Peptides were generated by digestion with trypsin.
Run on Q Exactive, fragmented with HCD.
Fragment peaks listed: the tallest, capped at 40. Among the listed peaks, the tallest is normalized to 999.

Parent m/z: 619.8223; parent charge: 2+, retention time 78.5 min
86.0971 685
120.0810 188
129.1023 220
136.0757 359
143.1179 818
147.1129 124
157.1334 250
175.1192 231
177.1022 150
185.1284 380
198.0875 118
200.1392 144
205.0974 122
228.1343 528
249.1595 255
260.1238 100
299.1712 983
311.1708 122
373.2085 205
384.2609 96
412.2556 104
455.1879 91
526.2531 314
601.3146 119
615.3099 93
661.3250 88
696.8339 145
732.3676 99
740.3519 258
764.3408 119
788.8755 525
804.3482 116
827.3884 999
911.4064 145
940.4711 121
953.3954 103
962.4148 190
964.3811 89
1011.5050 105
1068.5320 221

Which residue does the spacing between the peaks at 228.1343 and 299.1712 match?
Spacing 71.0369 -> alanine (A), residue mass 71.0371.

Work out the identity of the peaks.
147.1129 = y1; 373.2085 = y3; 615.3099 = y5; 827.3884 = y7; 940.4711 = y8; 1011.5050 = y9; 1068.5320 = y10; 228.1343 = b2; 299.1712 = b3; 412.2556 = b4; 129.1023 = y1-H2O; 526.2531 = y10-NH3 2+; 143.1179 = a1; 200.1392 = a2; 384.2609 = a4; 157.1334 = AI-CO internal; 185.1284 = AI internal; 455.1879 = PDQN internal; 86.0971 = L/I immonium

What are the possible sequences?
  [+57.0215]-IGAIPDQNPEK (probable, 85%)

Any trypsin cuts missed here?
None present.

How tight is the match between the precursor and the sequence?
theoretical_mz=619.8224; error=-0.2 ppm.